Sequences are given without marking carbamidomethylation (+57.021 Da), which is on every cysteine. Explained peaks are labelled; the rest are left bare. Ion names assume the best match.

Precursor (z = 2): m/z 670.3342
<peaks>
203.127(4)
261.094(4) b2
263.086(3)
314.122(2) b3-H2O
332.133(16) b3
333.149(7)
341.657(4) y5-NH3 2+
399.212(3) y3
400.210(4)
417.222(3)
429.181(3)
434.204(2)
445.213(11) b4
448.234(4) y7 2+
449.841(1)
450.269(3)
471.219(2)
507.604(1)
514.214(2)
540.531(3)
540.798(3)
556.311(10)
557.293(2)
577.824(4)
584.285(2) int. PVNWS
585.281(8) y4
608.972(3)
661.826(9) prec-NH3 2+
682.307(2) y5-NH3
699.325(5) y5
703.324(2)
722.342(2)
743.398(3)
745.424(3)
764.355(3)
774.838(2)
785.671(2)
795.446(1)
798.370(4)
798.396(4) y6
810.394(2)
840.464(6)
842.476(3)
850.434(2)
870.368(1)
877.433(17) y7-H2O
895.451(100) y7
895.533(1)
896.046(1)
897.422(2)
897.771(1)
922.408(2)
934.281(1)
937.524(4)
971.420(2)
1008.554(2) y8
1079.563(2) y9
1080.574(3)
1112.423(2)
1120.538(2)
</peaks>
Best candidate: EMALPVNWSHR
Probability: 99%
Alternatives: none
PTMs: none
Calculated mass: 1338.6503 Da
Precursor error: +2.7 ppm
Bond coverage: 7 of 10
Species: Chlamydomonas reinhardtii
Neutral mass: 1338.654 Da
Residues whose order the peaks leave open: E1-M2, S9-R11

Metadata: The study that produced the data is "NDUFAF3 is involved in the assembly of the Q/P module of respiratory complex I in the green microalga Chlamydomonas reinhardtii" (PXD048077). Material from Chlamydomonas reinhardtii was analysed. Experimental condition: material: purified mitochondria; extract: immunoprecipitation eluate. The protease used was trypsin. What were the spectra measured on? Q Exactive.